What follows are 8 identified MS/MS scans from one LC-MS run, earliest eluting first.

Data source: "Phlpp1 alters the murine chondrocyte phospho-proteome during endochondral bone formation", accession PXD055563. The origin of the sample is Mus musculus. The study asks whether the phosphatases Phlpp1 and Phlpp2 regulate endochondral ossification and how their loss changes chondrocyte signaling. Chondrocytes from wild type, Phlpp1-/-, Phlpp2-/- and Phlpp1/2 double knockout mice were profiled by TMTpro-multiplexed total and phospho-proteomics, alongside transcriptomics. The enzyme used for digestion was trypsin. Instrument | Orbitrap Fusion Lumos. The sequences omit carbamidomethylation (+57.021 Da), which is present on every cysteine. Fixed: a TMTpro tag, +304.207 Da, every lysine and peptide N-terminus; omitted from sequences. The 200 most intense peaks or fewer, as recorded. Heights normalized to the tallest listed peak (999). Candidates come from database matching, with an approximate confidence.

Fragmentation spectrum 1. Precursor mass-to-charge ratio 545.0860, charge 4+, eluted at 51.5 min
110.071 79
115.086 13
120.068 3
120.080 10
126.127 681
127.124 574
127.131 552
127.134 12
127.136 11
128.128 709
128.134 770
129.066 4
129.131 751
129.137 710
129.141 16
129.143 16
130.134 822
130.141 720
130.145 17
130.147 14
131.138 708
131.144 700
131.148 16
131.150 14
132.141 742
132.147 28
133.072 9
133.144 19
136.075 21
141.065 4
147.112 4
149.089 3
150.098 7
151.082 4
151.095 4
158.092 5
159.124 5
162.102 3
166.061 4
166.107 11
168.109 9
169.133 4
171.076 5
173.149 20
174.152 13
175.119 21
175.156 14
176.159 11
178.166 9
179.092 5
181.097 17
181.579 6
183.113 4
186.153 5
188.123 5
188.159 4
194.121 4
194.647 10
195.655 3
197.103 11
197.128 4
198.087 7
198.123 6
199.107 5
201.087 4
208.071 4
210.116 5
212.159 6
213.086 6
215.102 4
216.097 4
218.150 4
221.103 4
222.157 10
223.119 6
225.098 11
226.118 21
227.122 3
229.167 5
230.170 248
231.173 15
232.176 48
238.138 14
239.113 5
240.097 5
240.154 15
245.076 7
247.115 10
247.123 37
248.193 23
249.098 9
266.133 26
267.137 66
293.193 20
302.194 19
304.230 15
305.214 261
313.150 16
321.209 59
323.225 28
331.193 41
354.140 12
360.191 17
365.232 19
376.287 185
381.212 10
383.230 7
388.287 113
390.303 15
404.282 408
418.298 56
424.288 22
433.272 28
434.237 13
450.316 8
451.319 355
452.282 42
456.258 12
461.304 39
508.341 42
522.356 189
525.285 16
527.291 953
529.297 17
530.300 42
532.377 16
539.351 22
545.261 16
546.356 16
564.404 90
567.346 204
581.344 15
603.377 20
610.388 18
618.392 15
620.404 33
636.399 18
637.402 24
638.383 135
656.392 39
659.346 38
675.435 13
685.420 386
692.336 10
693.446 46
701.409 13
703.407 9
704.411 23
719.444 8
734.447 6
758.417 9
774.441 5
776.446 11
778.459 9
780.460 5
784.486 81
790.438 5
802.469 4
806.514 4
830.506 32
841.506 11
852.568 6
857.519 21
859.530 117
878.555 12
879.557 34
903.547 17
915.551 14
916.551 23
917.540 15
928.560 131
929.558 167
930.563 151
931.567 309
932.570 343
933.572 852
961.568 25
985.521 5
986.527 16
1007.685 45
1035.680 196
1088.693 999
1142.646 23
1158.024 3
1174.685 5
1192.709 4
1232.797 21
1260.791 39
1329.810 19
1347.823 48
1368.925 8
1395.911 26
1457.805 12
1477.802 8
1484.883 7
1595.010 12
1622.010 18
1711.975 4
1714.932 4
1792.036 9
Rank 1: LQGKPQSHELK
Probability: 90%
Mods: only the fixed ones
Precursor mass error: -0.0 ppm
Intensity explained: 56%
Source protein: NudC domain-containing protein 3 (Nudcd3, Q8R1N4)
Peak identities:
451.319: y1
564.404: y2
693.446: y3
830.506: y4
917.540: y5
1142.646: y7
418.298: b1
603.377: b3
1035.680: b4
1260.791: b6
1347.823: b7
1484.883: b8
675.435: y3-H2O
1329.810: b7-H2O
390.303: a1
1007.685: a4
1232.797: a6
110.071: imm. H
305.214: tag ion
126.127: tag reporter
127.124: tag reporter
127.131: tag reporter
127.134: tag reporter
127.136: tag reporter
128.128: tag reporter
128.134: tag reporter
129.131: tag reporter
129.137: tag reporter
129.141: tag reporter
129.143: tag reporter
130.134: tag reporter
130.141: tag reporter
130.145: tag reporter
130.147: tag reporter
131.138: tag reporter
131.144: tag reporter
131.148: tag reporter
131.150: tag reporter
132.141: tag reporter
132.147: tag reporter
133.144: tag reporter

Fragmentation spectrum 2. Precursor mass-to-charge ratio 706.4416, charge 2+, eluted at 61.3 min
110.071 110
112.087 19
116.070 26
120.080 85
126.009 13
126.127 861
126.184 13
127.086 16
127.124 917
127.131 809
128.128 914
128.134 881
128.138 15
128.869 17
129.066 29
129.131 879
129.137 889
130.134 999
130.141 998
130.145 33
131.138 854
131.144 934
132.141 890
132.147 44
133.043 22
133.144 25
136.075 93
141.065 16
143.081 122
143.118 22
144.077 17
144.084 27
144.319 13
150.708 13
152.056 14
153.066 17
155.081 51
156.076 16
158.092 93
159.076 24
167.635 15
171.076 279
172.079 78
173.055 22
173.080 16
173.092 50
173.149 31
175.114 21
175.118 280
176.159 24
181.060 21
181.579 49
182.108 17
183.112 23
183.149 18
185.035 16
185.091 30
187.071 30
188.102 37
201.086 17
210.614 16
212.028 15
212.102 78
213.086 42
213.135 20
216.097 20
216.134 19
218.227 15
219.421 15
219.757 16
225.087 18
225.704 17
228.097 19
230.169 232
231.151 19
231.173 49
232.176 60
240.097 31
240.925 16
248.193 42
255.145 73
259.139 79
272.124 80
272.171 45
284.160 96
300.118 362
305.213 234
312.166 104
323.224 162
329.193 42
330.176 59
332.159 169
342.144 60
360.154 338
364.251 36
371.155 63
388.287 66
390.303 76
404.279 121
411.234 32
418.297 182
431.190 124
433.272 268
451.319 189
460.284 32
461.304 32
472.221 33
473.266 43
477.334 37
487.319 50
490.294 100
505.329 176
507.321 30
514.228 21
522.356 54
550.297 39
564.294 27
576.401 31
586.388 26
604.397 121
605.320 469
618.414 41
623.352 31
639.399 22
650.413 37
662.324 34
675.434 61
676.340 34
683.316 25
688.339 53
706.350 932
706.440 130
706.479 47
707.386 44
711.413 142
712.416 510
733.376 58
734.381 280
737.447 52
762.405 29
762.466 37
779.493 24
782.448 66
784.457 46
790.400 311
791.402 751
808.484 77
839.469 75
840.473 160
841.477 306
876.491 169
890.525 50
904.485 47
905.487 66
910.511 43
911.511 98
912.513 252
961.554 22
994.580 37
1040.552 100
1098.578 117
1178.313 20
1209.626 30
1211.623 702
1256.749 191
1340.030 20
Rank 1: LSVASQAK
Probability: 90%
Mods: only the fixed ones
Precursor mass error: -0.4 ppm
Intensity explained: 52%
Source protein: SH3 domain-containing protein 19 (Sh3d19, Q91X43)
Peak identities:
451.319: y1
522.356: y2
650.413: y3
737.447: y4
808.484: y5
994.580: y7
418.297: b1
505.329: b2
604.397: b3
675.434: b4
762.466: b5
890.525: b6
961.554: b7
487.319: b2-H2O
586.388: b3-H2O
390.303: a1
477.334: a2
576.401: a3
706.440: precursor²⁺
305.213: tag ion
126.127: tag reporter
127.124: tag reporter
127.131: tag reporter
128.128: tag reporter
128.134: tag reporter
128.138: tag reporter
129.131: tag reporter
129.137: tag reporter
130.134: tag reporter
130.141: tag reporter
130.145: tag reporter
131.138: tag reporter
131.144: tag reporter
132.141: tag reporter
132.147: tag reporter
133.144: tag reporter

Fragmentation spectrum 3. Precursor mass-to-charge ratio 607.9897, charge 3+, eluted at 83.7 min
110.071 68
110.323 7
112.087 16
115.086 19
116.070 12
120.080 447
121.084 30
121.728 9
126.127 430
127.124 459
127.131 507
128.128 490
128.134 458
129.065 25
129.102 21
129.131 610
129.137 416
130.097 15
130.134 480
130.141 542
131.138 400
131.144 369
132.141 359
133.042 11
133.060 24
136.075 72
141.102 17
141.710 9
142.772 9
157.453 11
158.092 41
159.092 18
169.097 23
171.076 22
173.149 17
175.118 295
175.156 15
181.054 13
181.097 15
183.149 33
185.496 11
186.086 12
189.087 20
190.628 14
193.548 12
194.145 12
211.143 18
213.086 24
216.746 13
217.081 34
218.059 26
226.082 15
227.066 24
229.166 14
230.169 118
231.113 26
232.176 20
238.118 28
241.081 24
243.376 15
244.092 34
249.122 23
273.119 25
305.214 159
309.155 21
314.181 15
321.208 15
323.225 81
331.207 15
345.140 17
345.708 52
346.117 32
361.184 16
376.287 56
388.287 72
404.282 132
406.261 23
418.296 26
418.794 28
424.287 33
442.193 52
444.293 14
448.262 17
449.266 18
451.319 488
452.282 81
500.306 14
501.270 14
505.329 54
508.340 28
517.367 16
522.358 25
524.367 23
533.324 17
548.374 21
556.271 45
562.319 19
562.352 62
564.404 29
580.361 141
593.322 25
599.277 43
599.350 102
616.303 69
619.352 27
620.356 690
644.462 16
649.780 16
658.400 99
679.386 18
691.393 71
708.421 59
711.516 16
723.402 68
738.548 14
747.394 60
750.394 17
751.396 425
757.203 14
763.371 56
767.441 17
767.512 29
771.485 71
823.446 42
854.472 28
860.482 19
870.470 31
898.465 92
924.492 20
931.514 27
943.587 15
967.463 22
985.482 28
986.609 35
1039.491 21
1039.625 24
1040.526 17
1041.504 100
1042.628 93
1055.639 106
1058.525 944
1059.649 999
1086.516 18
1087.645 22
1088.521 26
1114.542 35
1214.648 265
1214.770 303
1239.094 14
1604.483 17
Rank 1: VTDMFTDQEK
Probability: 99%
Mods: only the fixed ones
Precursor mass error: -0.2 ppm
Intensity explained: 59%
Source protein: Coiled-coil domain-containing protein 90B, mitochondrial (Ccdc90b, Q8C3X2)
Peak identities:
451.319: y1
580.361: y2
708.421: y3
823.446: y4
924.492: y5
404.282: b1
505.329: b2
620.356: b3
751.396: b4
898.465: b5
1114.542: b7
562.352: y2-H2O
691.393: y3-NH3
345.708: y3-H2O²⁺
376.287: a1
723.402: a4
870.470: a5
345.140: internal TDQ
120.080: imm. F
305.214: tag ion
126.127: tag reporter
127.124: tag reporter
127.131: tag reporter
128.128: tag reporter
128.134: tag reporter
129.131: tag reporter
129.137: tag reporter
130.134: tag reporter
130.141: tag reporter
131.138: tag reporter
131.144: tag reporter
132.141: tag reporter
121.084: imm. F iso1
Probably mixed in: FFPASADR, 2+, precursor 607.83. Ions: y1 175.118, y3 361.184, b2 599.350, y6 616.303, y7 763.371, b4 767.441, b5 854.472

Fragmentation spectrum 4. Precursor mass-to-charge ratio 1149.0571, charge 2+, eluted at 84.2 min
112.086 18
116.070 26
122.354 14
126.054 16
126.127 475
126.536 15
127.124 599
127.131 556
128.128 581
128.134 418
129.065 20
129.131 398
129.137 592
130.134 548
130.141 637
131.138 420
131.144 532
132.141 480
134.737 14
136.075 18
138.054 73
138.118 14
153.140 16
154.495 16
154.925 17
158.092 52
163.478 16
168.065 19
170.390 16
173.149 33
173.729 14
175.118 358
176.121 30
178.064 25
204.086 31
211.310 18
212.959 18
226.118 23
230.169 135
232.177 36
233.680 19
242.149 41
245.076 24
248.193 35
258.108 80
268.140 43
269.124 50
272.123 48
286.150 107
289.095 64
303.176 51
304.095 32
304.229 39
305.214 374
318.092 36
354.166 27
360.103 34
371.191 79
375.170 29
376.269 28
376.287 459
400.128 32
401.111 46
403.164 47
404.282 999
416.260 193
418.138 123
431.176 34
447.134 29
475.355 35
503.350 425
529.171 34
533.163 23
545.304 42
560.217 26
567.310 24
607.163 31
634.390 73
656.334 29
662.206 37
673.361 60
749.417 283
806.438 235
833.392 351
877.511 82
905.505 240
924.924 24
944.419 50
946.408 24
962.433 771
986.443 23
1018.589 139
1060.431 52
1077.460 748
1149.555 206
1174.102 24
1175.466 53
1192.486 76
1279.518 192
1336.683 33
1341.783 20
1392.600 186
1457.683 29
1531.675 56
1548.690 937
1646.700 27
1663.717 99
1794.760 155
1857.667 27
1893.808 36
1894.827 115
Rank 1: VVMDGVISDDECQELQR
Probability: 99%
Mods: only the fixed ones
Precursor mass error: -0.1 ppm
Intensity explained: 90%
Source protein: Prolyl 3-hydroxylase 1 (P3h1, Q3V1T4)
Peak identities:
175.118: y1
303.176: y2
416.260: y3
545.304: y4
673.361: y5
833.392: y6
962.433: y7
1077.460: y8
1192.486: y9
1279.518: y10
1392.600: y11
1548.690: y13
1663.717: y14
1794.760: y15
404.282: b1
503.350: b2
634.390: b3
749.417: b4
806.438: b5
905.505: b6
1018.589: b7
158.092: y1-NH3
286.150: y2-NH3
656.334: y5-NH3
944.419: y7-H2O
1060.431: y8-NH3
1175.466: y9-NH3
1531.675: y13-NH3
1646.700: y14-NH3
376.287: a1
475.355: a2
877.511: a6
242.149: internal LQ
245.076: internal DE
258.108: internal QE
272.123: internal DGV
289.095: internal CQ
304.095: internal MDG
318.092: internal SDD
360.103: internal DDE
371.191: internal QEL
400.128: internal ECQ-H2O
403.164: internal VMDG
418.138: internal ECQ
431.176: internal ISDD
447.134: internal SDDE
533.163: internal DECQ
112.086: imm. R-NH3
305.214: tag ion
126.127: tag reporter
127.124: tag reporter
127.131: tag reporter
128.128: tag reporter
128.134: tag reporter
129.131: tag reporter
129.137: tag reporter
130.134: tag reporter
130.141: tag reporter
131.138: tag reporter
131.144: tag reporter
132.141: tag reporter
176.121: y1 iso1

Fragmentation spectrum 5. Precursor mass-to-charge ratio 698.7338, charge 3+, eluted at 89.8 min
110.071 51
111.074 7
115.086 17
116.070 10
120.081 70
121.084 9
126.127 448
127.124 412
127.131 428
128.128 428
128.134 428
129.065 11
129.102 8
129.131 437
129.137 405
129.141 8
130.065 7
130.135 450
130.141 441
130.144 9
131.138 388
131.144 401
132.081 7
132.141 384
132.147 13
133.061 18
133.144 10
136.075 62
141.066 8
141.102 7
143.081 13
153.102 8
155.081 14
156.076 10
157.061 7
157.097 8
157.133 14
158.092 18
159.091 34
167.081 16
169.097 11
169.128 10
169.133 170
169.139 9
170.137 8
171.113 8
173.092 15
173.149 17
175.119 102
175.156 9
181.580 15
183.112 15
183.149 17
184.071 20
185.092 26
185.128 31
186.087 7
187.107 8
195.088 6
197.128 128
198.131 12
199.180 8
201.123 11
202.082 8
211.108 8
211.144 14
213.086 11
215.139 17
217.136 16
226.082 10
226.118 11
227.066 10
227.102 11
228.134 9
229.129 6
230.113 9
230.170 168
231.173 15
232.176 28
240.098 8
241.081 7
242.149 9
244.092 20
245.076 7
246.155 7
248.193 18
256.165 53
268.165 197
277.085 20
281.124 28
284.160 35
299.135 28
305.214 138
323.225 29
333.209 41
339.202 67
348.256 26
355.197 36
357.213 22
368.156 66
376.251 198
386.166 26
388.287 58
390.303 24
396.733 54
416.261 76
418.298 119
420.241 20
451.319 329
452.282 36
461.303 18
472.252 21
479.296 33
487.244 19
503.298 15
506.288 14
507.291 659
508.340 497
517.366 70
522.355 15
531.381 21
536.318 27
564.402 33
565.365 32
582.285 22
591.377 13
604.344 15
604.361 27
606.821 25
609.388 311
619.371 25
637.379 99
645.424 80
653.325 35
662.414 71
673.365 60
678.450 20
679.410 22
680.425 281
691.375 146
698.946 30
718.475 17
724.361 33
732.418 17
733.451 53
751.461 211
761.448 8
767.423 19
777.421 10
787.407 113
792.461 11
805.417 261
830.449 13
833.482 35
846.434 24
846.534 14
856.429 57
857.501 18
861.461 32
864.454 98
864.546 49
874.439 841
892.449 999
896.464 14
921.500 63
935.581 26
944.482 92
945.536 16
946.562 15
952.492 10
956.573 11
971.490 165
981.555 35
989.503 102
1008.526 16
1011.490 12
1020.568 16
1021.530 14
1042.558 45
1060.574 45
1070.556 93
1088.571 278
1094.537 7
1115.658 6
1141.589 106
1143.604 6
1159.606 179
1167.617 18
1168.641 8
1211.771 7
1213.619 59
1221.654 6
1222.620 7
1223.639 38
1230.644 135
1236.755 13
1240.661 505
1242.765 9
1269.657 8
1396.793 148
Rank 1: AMPSNSPVAALAATGK
Probability: 99%
Mods: only the fixed ones
Precursor mass error: -0.2 ppm
Intensity explained: 78%
Source protein: Vesicle-associated membrane protein-associated protein B (Vapb, Q9QY76)
Peak identities:
451.319: y1
508.340: y2
609.388: y3
680.425: y4
751.461: y5
864.546: y6
935.581: y7
376.251: b1
507.291: b2
604.344: b3
691.375: b4
805.417: b5
892.449: b6
989.503: b7
1088.571: b8
1159.606: b9
1230.644: b10
591.377: y3-H2O
662.414: y4-H2O
733.451: y5-H2O
846.534: y6-H2O
673.365: b4-H2O
787.407: b5-H2O
874.439: b6-H2O
971.490: b7-H2O
1070.556: b8-H2O
1141.589: b9-H2O
1213.619: b10-NH3
348.256: a1
479.296: a2
777.421: a5
864.454: a6
1060.574: a8
115.086: internal AA-CO
143.081: internal AA
155.081: internal AT-H2O
157.097: internal PS-CO
157.133: internal AL-CO
167.081: internal PS-H2O
169.133: internal PV-CO
171.113: internal VA
173.092: internal AT
184.071: internal SN-H2O
185.092: internal PS
185.128: internal AL
197.128: internal PV
202.082: internal SN
230.113: internal ATG
242.149: internal VAA
256.165: internal AAL
268.165: internal PVA
281.124: internal PSN-H2O
284.160: internal SPV
299.135: internal PSN
339.202: internal PVAA
355.197: internal SPVA
357.213: internal LAAT
386.166: internal PSNS
452.282: internal PVAAL
582.285: internal PSNSPV
305.214: tag ion
126.127: tag reporter
127.124: tag reporter
127.131: tag reporter
128.128: tag reporter
128.134: tag reporter
129.131: tag reporter
129.137: tag reporter
129.141: tag reporter
130.135: tag reporter
130.141: tag reporter
130.144: tag reporter
131.138: tag reporter
131.144: tag reporter
132.141: tag reporter
132.147: tag reporter
133.144: tag reporter
170.137: internal PV-CO iso1
198.131: internal PV iso1
Probably mixed in: AELNEFLTR, 2+, precursor 698.89. Ions: y1 175.119, y4 536.318, b4 732.418, b5 861.461, b6 1008.526, y8 1021.530

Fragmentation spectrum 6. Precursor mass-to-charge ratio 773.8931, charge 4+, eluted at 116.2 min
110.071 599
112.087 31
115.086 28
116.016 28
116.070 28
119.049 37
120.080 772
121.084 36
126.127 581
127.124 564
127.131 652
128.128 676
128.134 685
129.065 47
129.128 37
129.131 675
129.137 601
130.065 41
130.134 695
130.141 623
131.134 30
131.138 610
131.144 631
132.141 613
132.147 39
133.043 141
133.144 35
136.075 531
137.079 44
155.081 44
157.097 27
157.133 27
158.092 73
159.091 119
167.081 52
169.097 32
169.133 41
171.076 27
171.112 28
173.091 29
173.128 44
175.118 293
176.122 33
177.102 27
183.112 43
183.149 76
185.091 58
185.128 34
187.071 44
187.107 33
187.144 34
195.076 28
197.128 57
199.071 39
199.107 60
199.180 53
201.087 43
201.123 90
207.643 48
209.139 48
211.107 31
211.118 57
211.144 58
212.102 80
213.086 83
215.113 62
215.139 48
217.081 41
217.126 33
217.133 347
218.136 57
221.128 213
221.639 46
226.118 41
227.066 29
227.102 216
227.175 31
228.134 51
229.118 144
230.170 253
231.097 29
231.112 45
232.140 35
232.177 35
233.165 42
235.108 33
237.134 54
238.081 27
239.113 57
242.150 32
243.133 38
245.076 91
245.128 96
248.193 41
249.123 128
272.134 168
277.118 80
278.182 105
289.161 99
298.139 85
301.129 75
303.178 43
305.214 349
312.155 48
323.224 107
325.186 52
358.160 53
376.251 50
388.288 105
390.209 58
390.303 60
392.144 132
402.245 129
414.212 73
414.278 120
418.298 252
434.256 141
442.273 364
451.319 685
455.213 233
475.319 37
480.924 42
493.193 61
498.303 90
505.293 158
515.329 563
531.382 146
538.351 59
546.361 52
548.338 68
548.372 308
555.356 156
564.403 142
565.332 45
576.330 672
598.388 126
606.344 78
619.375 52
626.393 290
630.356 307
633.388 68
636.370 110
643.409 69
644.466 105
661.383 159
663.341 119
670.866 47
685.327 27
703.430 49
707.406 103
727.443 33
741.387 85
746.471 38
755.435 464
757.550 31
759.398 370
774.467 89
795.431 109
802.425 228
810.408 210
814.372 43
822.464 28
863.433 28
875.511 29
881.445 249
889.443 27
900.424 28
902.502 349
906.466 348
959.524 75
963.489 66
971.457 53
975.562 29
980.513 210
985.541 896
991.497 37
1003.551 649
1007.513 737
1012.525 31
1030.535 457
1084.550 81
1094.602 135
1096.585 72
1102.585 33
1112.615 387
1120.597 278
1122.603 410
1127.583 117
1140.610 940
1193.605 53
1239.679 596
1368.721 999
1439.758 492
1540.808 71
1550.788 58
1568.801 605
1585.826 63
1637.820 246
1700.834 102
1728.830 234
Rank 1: HLAEFTHVEAECPFLTFEDLLNR
Probability: 99%
Mods: only the fixed ones
Precursor mass error: +1.1 ppm
Intensity explained: 70%
Source protein: Asparagine--tRNA ligase, cytoplasmic (Nars1, Q8BP47)
Peak identities:
175.118: y1
289.161: y2
402.245: y3
515.329: y4
630.356: y5
759.398: y6
906.466: y7
1007.513: y8
1120.597: y9
442.273: b1
221.639: b1²⁺
555.356: b2
278.182: b2²⁺
626.393: b3
755.435: b4
902.502: b5
1003.551: b6
1140.610: b7
1239.679: b8
1368.721: b9
1439.758: b10
1568.801: b11
1728.830: b12
158.092: y1-NH3
272.134: y2-NH3
498.303: y4-NH3
741.387: y6-H2O
889.443: y7-NH3
1102.585: y9-H2O
985.541: b6-H2O
1122.603: b7-H2O
1550.788: b11-H2O
414.278: a1
727.443: a4
975.562: a6
1112.615: a7
1540.808: a11
1700.834: a12
157.133: internal LA-CO
173.091: internal AE-CO
185.128: internal LA
187.144: internal LT-CO
197.128: internal LT-H2O
199.180: internal LL-CO
201.087: internal AE
201.123: internal VE-CO
209.139: internal HV-CO
211.107: internal VE-H2O
211.118: internal TH-CO
215.139: internal LT
217.081: internal ED-CO
217.133: internal PF-CO
221.128: internal FT-CO
227.066: internal ED-H2O
227.175: internal LL
228.134: internal LN
229.118: internal VE
231.112: internal FT-H2O
237.134: internal HV
239.113: internal TH
245.076: internal ED
245.128: internal PF
249.123: internal FT
277.118: internal EF
358.160: internal EDL
392.144: internal FED
493.193: internal TFED
110.071: imm. H
112.087: imm. R-NH3
120.080: imm. F
133.043: imm. C(cam)
305.214: tag ion
126.127: tag reporter
127.124: tag reporter
127.131: tag reporter
128.128: tag reporter
128.134: tag reporter
129.128: tag reporter
129.131: tag reporter
129.137: tag reporter
130.134: tag reporter
130.141: tag reporter
131.134: tag reporter
131.138: tag reporter
131.144: tag reporter
132.141: tag reporter
132.147: tag reporter
133.144: tag reporter
121.084: imm. F iso1
176.122: y1 iso1
218.136: internal PF-CO iso1

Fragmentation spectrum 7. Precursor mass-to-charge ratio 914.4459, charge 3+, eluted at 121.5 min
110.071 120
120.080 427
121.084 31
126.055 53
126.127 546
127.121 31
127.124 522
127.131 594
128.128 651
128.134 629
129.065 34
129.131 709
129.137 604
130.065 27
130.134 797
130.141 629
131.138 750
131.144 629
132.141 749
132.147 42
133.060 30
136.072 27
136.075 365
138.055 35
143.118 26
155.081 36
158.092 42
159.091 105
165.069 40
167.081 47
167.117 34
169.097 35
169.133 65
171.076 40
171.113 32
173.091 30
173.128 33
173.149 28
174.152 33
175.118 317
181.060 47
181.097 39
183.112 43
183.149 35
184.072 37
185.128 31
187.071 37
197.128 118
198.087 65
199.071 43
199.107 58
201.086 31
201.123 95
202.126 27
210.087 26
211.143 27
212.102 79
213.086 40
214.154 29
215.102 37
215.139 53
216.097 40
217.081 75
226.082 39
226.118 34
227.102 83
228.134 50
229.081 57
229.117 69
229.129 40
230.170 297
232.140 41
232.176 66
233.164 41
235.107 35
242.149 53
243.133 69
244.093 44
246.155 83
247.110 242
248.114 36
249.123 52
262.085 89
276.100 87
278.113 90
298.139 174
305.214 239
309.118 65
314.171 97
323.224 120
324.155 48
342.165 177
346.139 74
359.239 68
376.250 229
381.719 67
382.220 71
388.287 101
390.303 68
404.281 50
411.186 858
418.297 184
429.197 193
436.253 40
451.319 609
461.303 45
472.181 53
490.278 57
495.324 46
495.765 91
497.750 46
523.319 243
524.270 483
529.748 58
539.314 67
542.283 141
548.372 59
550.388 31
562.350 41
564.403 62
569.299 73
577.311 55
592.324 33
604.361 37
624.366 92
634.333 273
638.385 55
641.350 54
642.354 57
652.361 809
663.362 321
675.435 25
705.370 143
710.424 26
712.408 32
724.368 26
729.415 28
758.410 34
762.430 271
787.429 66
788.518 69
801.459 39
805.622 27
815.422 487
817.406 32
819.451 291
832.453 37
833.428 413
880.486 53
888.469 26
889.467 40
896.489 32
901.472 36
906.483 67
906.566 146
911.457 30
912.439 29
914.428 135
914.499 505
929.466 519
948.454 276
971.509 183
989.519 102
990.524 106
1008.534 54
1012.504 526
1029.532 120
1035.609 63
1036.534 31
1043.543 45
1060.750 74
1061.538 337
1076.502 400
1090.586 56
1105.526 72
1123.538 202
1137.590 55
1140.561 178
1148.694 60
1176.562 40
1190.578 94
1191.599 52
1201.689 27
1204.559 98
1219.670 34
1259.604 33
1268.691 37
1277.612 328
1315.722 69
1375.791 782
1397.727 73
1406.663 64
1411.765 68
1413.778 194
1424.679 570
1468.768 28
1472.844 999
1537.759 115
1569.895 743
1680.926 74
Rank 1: AFEYNM(+15.99)QIFSELDQAGSMLAR
Probability: 99%
Mods: oxidation on M6
Precursor mass error: -0.1 ppm
Intensity explained: 53%
Source protein: Heme oxygenase 2 (Hmox2, O70252)
Peak identities:
175.118: y1
246.155: y2
359.239: y3
490.278: y4
577.311: y5
634.333: y6
705.370: y7
833.428: y8
948.454: y9
1061.538: y10
1190.578: y11
1277.612: y12
1424.679: y13
1537.759: y14
376.250: b1
523.319: b2
652.361: b3
815.422: b4
929.466: b5
1076.502: b6
1204.559: b7
158.092: y1-NH3
229.129: y2-NH3
1259.604: y12-H2O
1406.663: y13-H2O
911.457: b5-H2O
912.439: b5-NH3
1012.504: b6-CH4SO
1140.561: b7-CH4SO
495.324: a2
624.366: a3
787.429: a4
901.472: a5
1176.562: a7
198.087: internal AGS-H2O
216.097: internal AGS
276.100: internal GSM
120.080: imm. F
136.075: imm. Y
305.214: tag ion
126.127: tag reporter
127.121: tag reporter
127.124: tag reporter
127.131: tag reporter
128.128: tag reporter
128.134: tag reporter
129.131: tag reporter
129.137: tag reporter
130.134: tag reporter
130.141: tag reporter
131.138: tag reporter
131.144: tag reporter
132.141: tag reporter
132.147: tag reporter
121.084: imm. F iso1

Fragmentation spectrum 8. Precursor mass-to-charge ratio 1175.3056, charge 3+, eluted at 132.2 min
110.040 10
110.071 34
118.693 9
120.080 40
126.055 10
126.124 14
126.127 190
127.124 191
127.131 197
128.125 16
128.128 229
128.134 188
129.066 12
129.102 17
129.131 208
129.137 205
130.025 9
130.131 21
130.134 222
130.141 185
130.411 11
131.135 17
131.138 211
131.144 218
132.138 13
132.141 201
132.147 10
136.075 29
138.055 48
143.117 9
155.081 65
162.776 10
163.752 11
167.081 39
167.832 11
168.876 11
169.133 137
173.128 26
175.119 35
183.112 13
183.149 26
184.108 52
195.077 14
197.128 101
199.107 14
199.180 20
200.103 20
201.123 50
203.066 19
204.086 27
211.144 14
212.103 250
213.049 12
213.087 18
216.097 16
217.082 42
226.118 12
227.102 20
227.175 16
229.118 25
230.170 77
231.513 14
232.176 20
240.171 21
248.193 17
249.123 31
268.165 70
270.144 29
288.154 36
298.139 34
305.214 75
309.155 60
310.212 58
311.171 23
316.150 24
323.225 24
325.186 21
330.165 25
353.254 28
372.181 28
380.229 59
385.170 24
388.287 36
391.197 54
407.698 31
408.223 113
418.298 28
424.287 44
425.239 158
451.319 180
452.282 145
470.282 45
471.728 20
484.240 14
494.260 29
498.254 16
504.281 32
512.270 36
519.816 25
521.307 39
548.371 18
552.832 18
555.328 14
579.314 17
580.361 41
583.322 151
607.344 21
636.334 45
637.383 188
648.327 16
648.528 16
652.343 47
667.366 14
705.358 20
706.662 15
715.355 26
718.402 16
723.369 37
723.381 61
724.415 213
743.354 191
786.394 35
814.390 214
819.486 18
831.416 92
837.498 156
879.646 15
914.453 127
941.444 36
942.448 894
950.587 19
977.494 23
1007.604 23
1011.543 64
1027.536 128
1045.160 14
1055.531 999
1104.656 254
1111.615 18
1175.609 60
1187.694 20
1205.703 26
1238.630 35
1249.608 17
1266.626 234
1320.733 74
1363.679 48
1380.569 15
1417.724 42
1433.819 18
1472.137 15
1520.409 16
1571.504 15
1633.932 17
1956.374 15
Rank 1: FMCAQLPNPVLDSISIIDTPGILSGEK
Probability: 99%
Mods: only the fixed ones
Precursor mass error: -0.4 ppm
Intensity explained: 83%
Source protein: EH domain-containing protein 1 (Ehd1, Q9WVK4)
Peak identities:
451.319: y1
580.361: y2
637.383: y3
724.415: y4
837.498: y5
950.587: y6
1007.604: y7
1104.656: y8
552.832: y8²⁺
1205.703: y9
1320.733: y10
1433.819: y11
1633.932: y13
452.282: b1
583.322: b2
743.354: b3
814.390: b4
942.448: b5
1055.531: b6
1266.626: b8
1363.679: b9
819.486: y5-H2O
1187.694: y9-H2O
1249.608: b8-NH3
424.287: a1
555.328: a2
715.355: a3
786.394: a4
914.453: a5
1027.536: a6
1238.630: a8
155.081: internal PG
169.133: internal PV-CO
173.128: internal SI-CO
183.112: internal SI-H2O
183.149: internal LP-CO
184.108: internal PN-CO
197.128: internal PV
199.107: internal TP
199.180: internal II-CO
200.103: internal AQ
201.123: internal SI
203.066: internal DS
211.144: internal LP
212.103: internal PN
217.082: internal DT
227.175: internal II
229.118: internal LD
268.165: internal PGI
270.144: internal SIS-H2O
288.154: internal SIS
298.139: internal LDS-H2O
309.155: internal PNP
310.212: internal PVL
311.171: internal NPV
316.150: internal LDS
325.186: internal LPN
330.165: internal IDT
408.223: internal PNPV
425.239: internal PVLD
512.270: internal PVLDS
521.307: internal PNPVL
636.334: internal PNPVLD
120.080: imm. F
305.214: tag ion
126.124: tag reporter
126.127: tag reporter
127.124: tag reporter
127.131: tag reporter
128.125: tag reporter
128.128: tag reporter
128.134: tag reporter
129.131: tag reporter
129.137: tag reporter
130.131: tag reporter
130.134: tag reporter
130.141: tag reporter
131.135: tag reporter
131.138: tag reporter
131.144: tag reporter
132.138: tag reporter
132.141: tag reporter
132.147: tag reporter